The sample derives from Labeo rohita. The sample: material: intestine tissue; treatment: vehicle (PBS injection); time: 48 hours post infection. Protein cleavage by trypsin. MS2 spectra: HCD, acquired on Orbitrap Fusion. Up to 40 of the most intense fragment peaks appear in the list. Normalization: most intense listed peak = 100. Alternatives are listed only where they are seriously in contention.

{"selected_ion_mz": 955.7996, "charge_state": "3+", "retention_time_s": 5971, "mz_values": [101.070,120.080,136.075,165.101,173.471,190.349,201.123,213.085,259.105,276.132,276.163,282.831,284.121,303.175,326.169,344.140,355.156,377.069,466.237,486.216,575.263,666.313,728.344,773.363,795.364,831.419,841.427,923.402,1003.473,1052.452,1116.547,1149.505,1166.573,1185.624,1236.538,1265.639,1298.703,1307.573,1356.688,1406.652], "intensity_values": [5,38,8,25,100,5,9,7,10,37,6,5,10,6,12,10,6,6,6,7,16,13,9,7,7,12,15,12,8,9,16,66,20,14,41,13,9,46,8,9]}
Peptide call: FQPGETLTEILETVASPEQEAEYQR
P(correct): 0.99
Not ruled out: nothing close
Error: +1.9 ppm
Cleavages seen: 13 of 24
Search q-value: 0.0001
Observed mass: 2864.377 Da
Order not fixed by the main ion series: F1-Q2, P3-E9, L11-T13, A21-E22, Q24-R25
Fragment ions:
m/z 1149.505: y9
m/z 1307.573: y11
m/z 1236.538: y10
m/z 120.080: immonium F
m/z 276.132: b2
m/z 575.263: y9++
m/z 1116.547: b10
m/z 666.313: y5
m/z 923.402: y7
m/z 259.105: b2-NH3
m/z 284.121: int(PGE)
m/z 201.123: int(TV)
m/z 1052.452: y8
m/z 1406.652: y12
m/z 1003.473: b9
m/z 136.075: immonium Y
m/z 795.364: y6
m/z 303.175: y2
m/z 466.237: y3
m/z 355.156: int(PEQ)
m/z 101.070: immonium Q